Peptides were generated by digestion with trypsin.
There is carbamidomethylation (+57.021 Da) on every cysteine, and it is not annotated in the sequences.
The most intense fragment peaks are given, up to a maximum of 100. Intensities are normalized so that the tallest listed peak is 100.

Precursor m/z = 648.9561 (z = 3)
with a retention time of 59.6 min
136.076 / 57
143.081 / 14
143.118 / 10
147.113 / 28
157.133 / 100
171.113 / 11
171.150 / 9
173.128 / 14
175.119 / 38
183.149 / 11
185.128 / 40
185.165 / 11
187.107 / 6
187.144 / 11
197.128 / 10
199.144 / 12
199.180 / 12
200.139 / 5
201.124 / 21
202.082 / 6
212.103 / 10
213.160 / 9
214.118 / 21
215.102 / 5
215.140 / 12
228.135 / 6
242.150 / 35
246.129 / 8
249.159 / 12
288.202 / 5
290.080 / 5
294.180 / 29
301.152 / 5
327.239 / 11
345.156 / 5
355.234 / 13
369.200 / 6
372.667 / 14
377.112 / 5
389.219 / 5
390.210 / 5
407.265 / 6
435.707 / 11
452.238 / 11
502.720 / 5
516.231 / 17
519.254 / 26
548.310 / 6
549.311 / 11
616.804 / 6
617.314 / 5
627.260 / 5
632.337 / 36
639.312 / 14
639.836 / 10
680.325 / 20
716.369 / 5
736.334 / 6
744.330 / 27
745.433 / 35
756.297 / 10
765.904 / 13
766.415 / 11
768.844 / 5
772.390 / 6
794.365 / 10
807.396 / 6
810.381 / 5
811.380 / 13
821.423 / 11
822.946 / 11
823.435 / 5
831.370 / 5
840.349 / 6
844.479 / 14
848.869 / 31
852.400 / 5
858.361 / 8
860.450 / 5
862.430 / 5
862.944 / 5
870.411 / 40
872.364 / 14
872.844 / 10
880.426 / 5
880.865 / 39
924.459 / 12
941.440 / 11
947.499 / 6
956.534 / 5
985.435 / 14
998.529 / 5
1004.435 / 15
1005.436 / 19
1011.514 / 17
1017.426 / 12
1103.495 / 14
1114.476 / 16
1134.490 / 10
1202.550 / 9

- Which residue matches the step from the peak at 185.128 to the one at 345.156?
  The residue mass of cysteine (C) with carbamidomethylation is 160.031, which matches the gap of 160.028.

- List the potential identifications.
  AICESLHEFNPMM[Oxidation]GHR, 90%; else AICESLHEFNPM[Oxidation]MGHR, 10%
These differ only in where the modification sits.

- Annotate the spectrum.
  157.133 = a2, 175.119 = y1, 185.128 = b2, 345.156 = b3, 369.200 = y3, 372.667 = y6++, 377.112 = internal CES, 452.238 = y4-CH4SO, 516.231 = y4, 627.260 = y10-H2O++, 680.325 = y6-CH4SO, 736.334 = y12++, 744.330 = y6, 811.380 = b7, 848.869 = y14-CH4SO++, 858.361 = y7, 872.364 = y14-NH3++, 880.865 = y14++, 941.440 = y8-CH4SO, 1005.436 = y8, 1134.490 = y9
Likely also present: AAVAEM[Oxidation]KDGDVVLLENTR (3+, m/z 649.67): 143.081 = b2, 242.150 = b3, 390.210 = y3, 519.254 = y4, 632.337 = y5, 1004.435 = b10, 1103.495 = b11